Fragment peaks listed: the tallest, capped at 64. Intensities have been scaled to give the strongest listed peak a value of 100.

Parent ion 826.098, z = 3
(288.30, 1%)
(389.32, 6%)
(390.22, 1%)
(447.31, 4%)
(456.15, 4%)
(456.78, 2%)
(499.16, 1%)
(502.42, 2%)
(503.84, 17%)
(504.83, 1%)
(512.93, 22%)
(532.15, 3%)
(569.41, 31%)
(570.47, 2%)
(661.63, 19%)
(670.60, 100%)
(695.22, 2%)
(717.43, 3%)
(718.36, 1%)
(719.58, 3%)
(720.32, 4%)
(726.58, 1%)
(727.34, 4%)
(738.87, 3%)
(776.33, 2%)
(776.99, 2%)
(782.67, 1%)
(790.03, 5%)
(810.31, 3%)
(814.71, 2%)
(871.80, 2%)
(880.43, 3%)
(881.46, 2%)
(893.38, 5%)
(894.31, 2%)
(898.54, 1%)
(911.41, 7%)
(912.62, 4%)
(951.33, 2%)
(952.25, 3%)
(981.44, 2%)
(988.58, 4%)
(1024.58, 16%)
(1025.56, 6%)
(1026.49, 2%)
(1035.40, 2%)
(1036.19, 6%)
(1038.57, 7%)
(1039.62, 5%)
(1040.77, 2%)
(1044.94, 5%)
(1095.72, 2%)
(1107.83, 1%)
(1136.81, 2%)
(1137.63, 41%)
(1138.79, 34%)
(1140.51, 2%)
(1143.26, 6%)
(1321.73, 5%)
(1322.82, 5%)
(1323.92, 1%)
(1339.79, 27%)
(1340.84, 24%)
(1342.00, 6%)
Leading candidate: [TMT6plex]-AC[Carbamidomethyl]AYDTLIPGFGTYNTLTLR, 0.99
Modifications: a TMT 6/10/11-plex tag on the N-terminus and carbamidomethylation on C2
Calculated monoisotopic mass: 2475.2671 Da
Bonds covered: 10 of 19
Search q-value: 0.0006
From protein: Alpha-1,4 glucan phosphorylase (PAPYR_3115, A0ABQ8UUU0)
Protein positions: 283-302
Protein's organism: Paratrimastix pyriformis
Marked peaks:
ion	m/z
y2	288.30
y3	389.32
y3 isotope	390.22
y4	502.42
b7-18^2+	503.84
b7^2+	512.93
b8^2+	569.41
y12-18^2+	661.63
y12^2+	670.60
y6	717.43
y6 isotope	718.36
b13-18^2+	790.03
b5	810.31
b6-18	893.38
b6-18 isotope	894.31
b6	911.41
y8	981.44
b7	1024.58
b7 isotope	1025.56
y9	1038.57
y9 isotope	1039.62
b8	1137.63
b8 isotope	1138.79
y12-18	1321.73
y12-18 isotope	1322.82
y12	1339.79
y12 isotope	1340.84

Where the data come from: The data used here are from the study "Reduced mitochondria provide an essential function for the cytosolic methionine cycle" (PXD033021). The sample analysed here came from Paratrimastix pyriformis. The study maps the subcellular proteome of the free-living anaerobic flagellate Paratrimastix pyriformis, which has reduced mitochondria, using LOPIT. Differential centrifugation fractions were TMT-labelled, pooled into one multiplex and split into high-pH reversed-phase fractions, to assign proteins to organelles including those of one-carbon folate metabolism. Sample conditions: material: cells; tmt channels: differential centrifugation subcellular fractions (LOPIT). For digestion, trypsin was used. Instrument and fragmentation method: Orbitrap Fusion, CID. Fragments were measured at unit resolution, so match them within 0.5 m/z.